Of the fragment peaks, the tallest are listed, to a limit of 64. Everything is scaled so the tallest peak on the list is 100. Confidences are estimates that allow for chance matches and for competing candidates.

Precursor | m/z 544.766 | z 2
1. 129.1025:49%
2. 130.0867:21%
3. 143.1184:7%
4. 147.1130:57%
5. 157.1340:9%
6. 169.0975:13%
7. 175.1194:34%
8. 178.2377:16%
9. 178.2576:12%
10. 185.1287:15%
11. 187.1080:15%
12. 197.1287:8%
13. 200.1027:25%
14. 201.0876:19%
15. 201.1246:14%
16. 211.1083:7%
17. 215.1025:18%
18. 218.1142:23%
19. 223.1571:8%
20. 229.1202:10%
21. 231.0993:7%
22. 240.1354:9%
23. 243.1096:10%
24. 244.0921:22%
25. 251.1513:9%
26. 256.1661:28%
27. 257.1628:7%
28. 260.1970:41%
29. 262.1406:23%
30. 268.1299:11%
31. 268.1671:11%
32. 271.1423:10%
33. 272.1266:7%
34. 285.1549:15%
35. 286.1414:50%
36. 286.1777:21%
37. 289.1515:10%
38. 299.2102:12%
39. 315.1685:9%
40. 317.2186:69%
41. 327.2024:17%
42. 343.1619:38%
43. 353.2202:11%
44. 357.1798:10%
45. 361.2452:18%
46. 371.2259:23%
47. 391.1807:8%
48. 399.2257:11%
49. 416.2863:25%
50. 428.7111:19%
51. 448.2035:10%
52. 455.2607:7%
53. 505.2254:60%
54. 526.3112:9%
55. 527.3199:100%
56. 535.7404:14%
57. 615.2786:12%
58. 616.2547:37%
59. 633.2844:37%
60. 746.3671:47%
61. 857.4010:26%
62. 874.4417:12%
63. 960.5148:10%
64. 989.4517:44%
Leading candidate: VDQLQGGEDK (0.99)
Mods: none
Calculated mass: 1087.5146 Da
Backbone bonds with an ion: 9 of 9
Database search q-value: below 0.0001
Annotation:
129.10	y1-H2O
130.09	y1-NH3
147.11	y1
187.11	a2
215.10	b2
243.11	internal-QGG
244.09	internal-GGE
262.14	y2
315.17	a3
343.16	b3
357.18	internal-DQL
391.18	y3
428.71	y8-H2O^2
448.20	y4
505.23	y5
615.28	y6-H2O
616.25	y6-NH3
633.28	y6
746.37	y7
857.40	y8-NH3
989.45	y9

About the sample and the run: The specimen is from Moorella thermoacetica ATCC 39073. Digested with trypsin. Instrument and fragmentation method: Orbitrap Fusion Lumos, HCD.